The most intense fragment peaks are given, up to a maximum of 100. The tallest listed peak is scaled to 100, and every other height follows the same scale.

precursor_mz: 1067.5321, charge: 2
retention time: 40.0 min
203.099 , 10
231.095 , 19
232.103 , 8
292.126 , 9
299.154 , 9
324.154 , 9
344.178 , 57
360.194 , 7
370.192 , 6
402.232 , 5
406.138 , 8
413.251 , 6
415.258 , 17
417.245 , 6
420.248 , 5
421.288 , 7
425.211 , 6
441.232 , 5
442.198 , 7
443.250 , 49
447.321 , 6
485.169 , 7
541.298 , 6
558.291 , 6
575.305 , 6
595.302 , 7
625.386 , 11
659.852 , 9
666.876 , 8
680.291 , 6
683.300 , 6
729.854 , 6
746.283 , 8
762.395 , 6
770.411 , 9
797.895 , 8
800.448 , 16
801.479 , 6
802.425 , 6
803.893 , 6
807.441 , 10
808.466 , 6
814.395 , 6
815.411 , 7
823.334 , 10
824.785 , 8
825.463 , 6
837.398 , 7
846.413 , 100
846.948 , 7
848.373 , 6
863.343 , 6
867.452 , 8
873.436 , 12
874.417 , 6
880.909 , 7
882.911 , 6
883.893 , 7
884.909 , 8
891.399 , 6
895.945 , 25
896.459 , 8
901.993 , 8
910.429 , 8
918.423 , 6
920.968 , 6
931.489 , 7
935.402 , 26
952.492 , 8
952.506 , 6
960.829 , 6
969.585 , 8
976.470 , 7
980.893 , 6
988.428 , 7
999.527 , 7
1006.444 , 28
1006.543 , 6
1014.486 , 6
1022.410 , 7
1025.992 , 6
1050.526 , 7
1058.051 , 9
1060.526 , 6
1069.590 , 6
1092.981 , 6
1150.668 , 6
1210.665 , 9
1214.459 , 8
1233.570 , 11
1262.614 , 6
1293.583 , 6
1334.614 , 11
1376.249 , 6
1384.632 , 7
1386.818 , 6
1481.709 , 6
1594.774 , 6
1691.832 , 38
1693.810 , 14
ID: TEIVPLFTNLASDEQDSVR
Confidence: 99%
Alternative assignments: none
Modified residues: none | Formula: C92H148N24O34 | Error: -4.4 ppm | Taxon: Mus musculus | Observed mass: 2133.050 Da
Identified fragments: {"a2+": 203.099, "b2+": 231.095, "b3+": 344.178, "a4+": 415.258, "b4+": 443.250, "y14++": 797.895, "b7+": 800.448, "y15-H2O++": 837.398, "y15++": 846.413, "y7+": 848.373, "y16++": 895.945, "y8+": 935.402, "y17++": 952.492, "y9-H2O+": 988.428, "y9+": 1006.444, "y11+": 1233.570, "y12+": 1334.614, "y13+": 1481.709, "y14+": 1594.774, "y15+": 1691.832}

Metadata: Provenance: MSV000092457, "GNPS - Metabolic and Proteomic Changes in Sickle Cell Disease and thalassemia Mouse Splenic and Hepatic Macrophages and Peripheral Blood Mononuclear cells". The sample was obtained from Mus musculus. Sample details: material: spleen macrophages; health: beta-thalassemia; genotype: Hbbth3/+ (heterozygous beta1/beta2 globin deletion). The protein sample was treated with trypsin for digestion. Data acquired on timsTOF Pro 2.